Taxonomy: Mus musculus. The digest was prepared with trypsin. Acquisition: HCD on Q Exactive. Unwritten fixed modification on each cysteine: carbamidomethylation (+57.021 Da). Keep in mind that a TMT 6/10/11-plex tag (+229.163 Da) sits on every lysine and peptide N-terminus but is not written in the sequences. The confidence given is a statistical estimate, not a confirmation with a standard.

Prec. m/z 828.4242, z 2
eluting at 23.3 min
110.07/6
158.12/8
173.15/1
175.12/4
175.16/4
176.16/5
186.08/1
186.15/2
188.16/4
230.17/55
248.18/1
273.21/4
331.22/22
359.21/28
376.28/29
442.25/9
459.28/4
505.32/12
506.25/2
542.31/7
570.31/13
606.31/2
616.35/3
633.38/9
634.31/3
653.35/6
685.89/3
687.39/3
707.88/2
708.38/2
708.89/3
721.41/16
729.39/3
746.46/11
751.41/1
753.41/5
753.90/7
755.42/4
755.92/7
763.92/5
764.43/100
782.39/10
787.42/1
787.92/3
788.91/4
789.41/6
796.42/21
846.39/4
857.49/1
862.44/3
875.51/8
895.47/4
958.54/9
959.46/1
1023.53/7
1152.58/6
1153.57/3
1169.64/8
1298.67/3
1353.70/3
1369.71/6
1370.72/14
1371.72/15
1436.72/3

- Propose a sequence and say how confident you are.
  EM[Oxidation]QM[Oxidation]ELQEK (0.99)

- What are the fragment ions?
  cleaved tag: 230.17
a1: 331.22
b1: 359.21
y1: 376.28
b2-CH4SO: 442.25
y2: 505.32
b2: 506.25
b3-CH4SO: 570.31
a3: 606.31
y3-NH3: 616.35
y3: 633.38
b3: 634.31
y4: 746.46
prec-CH4SO++: 796.42
b5-CH4SO: 846.39
y5-H2O: 857.49
y5: 875.51
y6-CH4SO: 958.54

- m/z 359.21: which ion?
  m/z 359.21 corresponds to b1, i.e. the first residue (E), charge 1+.

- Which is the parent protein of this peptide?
  Serine/threonine/tyrosine-interacting-like protein 2 (Styxl2, Q148W8), residues 823 to 831.

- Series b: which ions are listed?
  b1, b2 and b3.

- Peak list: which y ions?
  y1, y2, y3, y4 and y5.